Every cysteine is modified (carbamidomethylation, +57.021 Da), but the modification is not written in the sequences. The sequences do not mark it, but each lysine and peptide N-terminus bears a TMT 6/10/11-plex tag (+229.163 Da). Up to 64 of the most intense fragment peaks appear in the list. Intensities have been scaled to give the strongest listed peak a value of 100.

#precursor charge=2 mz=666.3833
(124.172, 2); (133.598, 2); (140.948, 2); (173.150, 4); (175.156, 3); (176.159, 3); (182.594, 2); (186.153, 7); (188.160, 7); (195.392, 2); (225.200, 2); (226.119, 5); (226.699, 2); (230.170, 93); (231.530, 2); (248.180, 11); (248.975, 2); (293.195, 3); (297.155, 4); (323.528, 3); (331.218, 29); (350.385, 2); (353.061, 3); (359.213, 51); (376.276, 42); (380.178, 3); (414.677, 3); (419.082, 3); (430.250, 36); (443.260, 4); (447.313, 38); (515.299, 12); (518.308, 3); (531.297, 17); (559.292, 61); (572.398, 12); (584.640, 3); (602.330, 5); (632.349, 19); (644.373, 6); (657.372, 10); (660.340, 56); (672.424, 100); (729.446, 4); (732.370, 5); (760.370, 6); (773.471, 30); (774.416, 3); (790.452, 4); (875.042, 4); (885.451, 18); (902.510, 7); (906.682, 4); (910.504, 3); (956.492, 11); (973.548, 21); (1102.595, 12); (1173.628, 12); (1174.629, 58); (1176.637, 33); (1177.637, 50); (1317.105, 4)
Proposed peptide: EAETPQAK
Conf.: 0.99
Modifications: only the fixed ones | Elemental formula: C52[13C]8H100N12[15N]2O19 | Precursor mass error: +1.7 ppm | Bond coverage: 6 of 7 | Species: Homo sapiens | Neutral mass: 1330.752 Da | Stretches of unproven order: P5-Q6
Fragment assignments: 226.119 is int. PQ; 230.170 is whole tag; 297.155 is int. PQA; 331.218 is a1; 359.213 is b1; 376.276 is y1; 430.250 is b2; 447.313 is y2; 531.297 is a3; 559.292 is b3; 632.349 is a4; 657.372 is parent-H2O 2+; 660.340 is b4; 672.424 is y4; 773.471 is y5; 885.451 is b6; 902.510 is y6; 956.492 is b7; 973.548 is y7

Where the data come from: Organism(s): Homo sapiens. Digestion: trypsin. Fragmentation: HCD; instrument: Q Exactive.